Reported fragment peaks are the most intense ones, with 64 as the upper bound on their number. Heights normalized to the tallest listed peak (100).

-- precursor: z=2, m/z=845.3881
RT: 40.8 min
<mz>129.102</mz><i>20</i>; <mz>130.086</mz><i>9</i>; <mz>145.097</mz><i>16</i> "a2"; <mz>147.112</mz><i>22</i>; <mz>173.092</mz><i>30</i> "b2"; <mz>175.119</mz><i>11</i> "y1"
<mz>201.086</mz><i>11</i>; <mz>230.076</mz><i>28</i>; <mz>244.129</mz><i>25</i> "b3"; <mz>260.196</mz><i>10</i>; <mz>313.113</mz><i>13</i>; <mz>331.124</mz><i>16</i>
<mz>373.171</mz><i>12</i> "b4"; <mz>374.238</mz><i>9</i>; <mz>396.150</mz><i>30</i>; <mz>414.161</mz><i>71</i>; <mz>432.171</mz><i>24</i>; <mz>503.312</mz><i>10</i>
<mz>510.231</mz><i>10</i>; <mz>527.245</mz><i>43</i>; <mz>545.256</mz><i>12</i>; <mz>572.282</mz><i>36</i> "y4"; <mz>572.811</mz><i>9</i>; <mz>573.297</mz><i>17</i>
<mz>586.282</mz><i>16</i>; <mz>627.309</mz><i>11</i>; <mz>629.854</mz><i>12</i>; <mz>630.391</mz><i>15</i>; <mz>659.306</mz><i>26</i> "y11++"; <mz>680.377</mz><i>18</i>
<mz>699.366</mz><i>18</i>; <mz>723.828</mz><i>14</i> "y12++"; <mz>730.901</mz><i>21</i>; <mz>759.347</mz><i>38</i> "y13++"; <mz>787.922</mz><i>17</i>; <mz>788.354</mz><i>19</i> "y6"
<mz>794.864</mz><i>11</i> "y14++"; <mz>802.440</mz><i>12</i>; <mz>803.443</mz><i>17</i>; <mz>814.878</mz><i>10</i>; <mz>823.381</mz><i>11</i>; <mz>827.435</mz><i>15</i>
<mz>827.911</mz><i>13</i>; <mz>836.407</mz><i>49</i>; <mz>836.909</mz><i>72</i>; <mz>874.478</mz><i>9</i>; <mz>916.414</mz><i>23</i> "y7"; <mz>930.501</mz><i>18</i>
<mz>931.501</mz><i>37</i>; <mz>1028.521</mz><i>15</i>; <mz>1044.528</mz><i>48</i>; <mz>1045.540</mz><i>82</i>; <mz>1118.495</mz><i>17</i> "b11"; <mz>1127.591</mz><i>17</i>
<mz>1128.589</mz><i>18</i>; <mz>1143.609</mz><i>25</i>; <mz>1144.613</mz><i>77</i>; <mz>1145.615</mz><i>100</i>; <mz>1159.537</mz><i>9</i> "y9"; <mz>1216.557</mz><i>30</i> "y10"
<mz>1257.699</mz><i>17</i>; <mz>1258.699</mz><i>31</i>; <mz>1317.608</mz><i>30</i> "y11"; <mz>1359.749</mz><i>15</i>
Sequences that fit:
- TAAETGDKQTDYSFR (confidence 99%)
Modified residues: none; Elemental formula: C71H108N20O28; Precursor mass error: -1.5 ppm; Intensity explained: 22%; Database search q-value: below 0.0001; Order not fixed by the main ion series: D7-K8, T10-D11, Y12-F14

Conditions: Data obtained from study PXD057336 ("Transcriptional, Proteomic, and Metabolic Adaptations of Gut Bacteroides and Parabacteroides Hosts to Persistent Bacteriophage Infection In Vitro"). The proteins were cleaved with trypsin. Run on Orbitrap Exploris 480, fragmented with HCD.